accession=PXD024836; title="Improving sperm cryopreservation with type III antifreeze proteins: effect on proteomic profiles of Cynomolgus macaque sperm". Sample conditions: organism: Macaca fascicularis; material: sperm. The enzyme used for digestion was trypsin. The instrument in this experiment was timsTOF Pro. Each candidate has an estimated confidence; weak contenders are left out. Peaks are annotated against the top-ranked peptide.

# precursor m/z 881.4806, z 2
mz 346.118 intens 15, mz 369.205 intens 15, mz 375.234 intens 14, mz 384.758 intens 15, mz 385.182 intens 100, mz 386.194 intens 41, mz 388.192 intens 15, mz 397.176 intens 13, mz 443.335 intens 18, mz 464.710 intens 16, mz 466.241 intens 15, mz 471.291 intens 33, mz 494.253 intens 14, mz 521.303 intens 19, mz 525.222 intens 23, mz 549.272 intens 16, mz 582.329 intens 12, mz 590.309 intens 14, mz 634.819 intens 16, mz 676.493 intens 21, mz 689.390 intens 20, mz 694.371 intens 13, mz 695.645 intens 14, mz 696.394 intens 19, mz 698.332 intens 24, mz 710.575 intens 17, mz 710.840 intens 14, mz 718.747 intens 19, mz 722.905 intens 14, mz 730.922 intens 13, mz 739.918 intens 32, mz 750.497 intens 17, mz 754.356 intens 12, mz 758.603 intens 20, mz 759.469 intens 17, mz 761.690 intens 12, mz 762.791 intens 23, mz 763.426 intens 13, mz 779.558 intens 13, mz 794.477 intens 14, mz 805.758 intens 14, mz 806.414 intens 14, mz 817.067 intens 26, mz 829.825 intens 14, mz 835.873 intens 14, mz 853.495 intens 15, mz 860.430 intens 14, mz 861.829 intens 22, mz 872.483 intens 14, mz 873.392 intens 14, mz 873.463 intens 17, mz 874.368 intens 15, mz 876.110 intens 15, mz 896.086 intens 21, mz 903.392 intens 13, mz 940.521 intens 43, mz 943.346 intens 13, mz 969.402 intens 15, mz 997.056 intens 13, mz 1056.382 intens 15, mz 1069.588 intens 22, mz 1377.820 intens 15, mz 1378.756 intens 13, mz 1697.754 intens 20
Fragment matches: 385.182 = b3+ | 940.521 = y8+ | 471.291 = y4+ | 739.918 = y13++ | 689.390 = y12++ | 872.483 = precursor-H2O++ | 730.922 = y13-H2O++
Best hit: PWTPLVQPVC(cam)LPNIK (confidence 30%); another sequence or form (confidence 70%)
Observed mass: 1760.947 Da